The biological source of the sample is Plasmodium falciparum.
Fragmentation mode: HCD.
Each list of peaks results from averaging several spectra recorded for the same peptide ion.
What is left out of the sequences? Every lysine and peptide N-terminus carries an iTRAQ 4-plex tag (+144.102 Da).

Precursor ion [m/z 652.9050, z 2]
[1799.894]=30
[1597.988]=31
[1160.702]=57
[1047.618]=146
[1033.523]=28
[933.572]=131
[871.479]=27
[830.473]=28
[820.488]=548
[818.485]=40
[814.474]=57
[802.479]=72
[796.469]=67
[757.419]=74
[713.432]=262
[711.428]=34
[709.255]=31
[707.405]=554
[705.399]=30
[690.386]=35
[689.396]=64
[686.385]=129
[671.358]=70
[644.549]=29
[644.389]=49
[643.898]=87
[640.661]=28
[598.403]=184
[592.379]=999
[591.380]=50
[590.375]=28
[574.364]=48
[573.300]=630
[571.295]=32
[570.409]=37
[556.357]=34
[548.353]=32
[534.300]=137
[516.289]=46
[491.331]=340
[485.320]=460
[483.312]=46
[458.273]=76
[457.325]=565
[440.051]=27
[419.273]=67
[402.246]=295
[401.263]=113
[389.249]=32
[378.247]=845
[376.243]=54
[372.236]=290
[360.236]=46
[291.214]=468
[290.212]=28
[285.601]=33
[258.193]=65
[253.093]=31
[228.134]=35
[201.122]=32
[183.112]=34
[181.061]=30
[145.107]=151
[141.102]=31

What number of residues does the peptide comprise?
9 amino acid residues.

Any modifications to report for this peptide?
No, none to report.

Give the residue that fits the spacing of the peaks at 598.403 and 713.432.
The step is 115.029; aspartate (D) has residue mass 115.027 and matches it.

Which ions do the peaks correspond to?
y1+ at 291.214 | y2+ at 378.247 | y3+ at 491.331 | y4+ at 592.379 | y5+ at 707.405 | y6+ at 820.488 | y7+ at 933.572 | y8+ at 1047.618 | b1+ at 258.193 | b2+ at 372.236 | b3+ at 485.320 | b4+ at 598.403 | b5+ at 713.432 | b6+ at 814.474 | y2-H2O+ at 360.236 | y4-H2O+ at 574.364 | y5-H2O+ at 689.396 | y6-H2O+ at 802.479 | b6-H2O+ at 796.469 | a3+ at 457.325 | a4+ at 570.409 | precursor-H2O++ at 643.898 | precursor-NH3++ at 644.389 | internal LS-H2O at 183.112 | internal LS at 201.122 | internal NI at 228.134 | intact tag at 145.107

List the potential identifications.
{"LNILDTLSK": "99%"}

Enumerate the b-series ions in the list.
b1, b2, b3, b4, b5 and b6.

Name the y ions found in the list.
y1, y2, y3, y4, y5, y6, y7 and y8.